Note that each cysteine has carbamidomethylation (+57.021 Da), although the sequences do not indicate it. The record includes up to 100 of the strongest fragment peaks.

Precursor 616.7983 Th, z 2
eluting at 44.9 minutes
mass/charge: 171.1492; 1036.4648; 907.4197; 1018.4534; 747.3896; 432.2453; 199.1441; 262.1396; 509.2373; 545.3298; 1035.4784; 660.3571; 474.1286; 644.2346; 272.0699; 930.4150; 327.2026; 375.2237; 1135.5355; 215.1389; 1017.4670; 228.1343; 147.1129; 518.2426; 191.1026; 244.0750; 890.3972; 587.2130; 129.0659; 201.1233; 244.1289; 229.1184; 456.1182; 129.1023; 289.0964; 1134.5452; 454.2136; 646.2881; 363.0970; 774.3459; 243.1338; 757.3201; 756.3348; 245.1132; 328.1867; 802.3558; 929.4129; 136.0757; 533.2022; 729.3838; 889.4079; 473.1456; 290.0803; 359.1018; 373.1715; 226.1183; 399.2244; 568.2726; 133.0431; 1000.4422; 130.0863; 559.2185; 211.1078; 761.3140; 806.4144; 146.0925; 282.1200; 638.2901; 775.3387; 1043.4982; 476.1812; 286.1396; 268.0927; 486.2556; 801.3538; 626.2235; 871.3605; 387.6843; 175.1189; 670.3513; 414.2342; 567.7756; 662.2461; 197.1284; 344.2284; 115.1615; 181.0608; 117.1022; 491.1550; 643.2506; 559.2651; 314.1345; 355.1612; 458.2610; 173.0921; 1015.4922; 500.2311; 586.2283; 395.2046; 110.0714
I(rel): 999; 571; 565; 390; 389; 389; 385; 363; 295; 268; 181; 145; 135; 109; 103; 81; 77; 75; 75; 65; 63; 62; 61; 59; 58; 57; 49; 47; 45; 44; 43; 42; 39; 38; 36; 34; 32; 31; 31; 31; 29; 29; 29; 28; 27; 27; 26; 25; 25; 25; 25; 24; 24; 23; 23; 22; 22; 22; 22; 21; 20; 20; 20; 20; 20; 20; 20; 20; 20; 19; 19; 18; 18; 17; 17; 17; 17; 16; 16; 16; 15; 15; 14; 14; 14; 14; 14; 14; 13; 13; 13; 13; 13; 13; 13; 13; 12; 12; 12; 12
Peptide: SGHIQDYQITA [tentative, 60%]
Precursor neutral mass: 1231.582 Da
Annotation: imm. H 110.0714; imm. Y 136.0757; y_2-18 173.0921; y_2 191.1026; b_3 282.1200; b_4 395.2046; y_4-18 414.2342; y_4 432.2453; b_6 638.2901; b_7 801.3538; b_8 929.4129

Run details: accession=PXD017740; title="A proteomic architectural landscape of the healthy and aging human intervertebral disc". The biological source of the sample is Homo sapiens. Experimental condition: material: intervertebral disc; extract: 4M guanidine hydrochloride extract, tryptic peptides; fraction: high pH reversed-phase fraction 2. Proteolysis was carried out with trypsin. MS instrument: Orbitrap Fusion Lumos | fragmentation: HCD.